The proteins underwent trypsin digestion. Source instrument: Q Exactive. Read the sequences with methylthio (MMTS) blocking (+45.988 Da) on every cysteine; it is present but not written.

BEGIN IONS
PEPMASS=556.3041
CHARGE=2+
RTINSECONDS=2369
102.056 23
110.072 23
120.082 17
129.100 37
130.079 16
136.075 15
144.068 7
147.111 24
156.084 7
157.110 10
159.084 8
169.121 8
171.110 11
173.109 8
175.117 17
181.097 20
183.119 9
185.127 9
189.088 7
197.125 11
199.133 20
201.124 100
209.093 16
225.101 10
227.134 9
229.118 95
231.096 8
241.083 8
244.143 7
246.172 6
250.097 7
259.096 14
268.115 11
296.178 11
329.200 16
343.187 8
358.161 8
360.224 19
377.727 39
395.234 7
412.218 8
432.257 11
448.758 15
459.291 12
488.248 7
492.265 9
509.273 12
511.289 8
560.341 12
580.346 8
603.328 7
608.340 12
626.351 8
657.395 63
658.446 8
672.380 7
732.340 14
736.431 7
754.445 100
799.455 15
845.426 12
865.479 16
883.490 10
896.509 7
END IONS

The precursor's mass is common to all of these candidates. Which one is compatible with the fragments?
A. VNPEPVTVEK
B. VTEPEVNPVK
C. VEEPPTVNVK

Option C: VEEPPTVNVK. Ion types: b and y; matched: 2 for A, 2 for B and 11 for C.

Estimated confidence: very strong, 99%
Peak assignments: 102.056 is immonium E, 147.111 is y1, 201.124 is a2, 229.118 is b2, 329.200 is y6(2+), 358.161 is b3, 360.224 is y3, 377.727 is y7(2+), 412.218 is int. PTVN, 459.291 is y4, 509.273 is int. PPTVN, 511.289 is int. PTVNV, 560.341 is y5, 608.340 is int. PPTVNV, 657.395 is y6, 736.431 is y7-18, 754.445 is y7, 865.479 is y8-18, 883.490 is y8